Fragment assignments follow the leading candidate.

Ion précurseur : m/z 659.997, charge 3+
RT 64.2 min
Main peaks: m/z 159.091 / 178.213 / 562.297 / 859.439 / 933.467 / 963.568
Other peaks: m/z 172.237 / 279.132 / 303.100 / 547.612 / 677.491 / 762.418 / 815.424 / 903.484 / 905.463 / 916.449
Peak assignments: y5 (562.297), y7 +TV (762.418), y9 +GN (933.467), b6 (859.439), y9-NH3 (916.449), immonium W (159.091)
Suggested sequence: K[+114.0429]PQYDIWGNTVNVSSR (confidence 90%)
Mods: a diglycine remnant of ubiquitin on K1
Elemental formula: C86H132N26O28
Calculated monoisotopic mass: 1976.9704 Da
Intensity explained: 33%
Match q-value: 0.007
Organism: Homo sapiens
Observed mass: 1976.969 Da

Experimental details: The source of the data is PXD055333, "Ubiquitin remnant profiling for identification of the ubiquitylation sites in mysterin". The material is from Homo sapiens. HEK293T lysates trypsin-digested; K-ε-GG ubiquitin remnant peptides enriched (PTMScan kit); EASY-nLC 1200 C18 120-min gradient; Orbitrap Fusion Lumos DDA, HCD 30%. Experimental condition: strain: HEK293T; material: cells; genotype: mysterin RING finger and ATPase mutant (H4014N/K2426A/K2775A) overexpression; extract: K-ε-GG ubiquitin remnant peptide enrichment. Proteins were cut into peptides with trypsin. Acquisition: HCD on Orbitrap Fusion Lumos.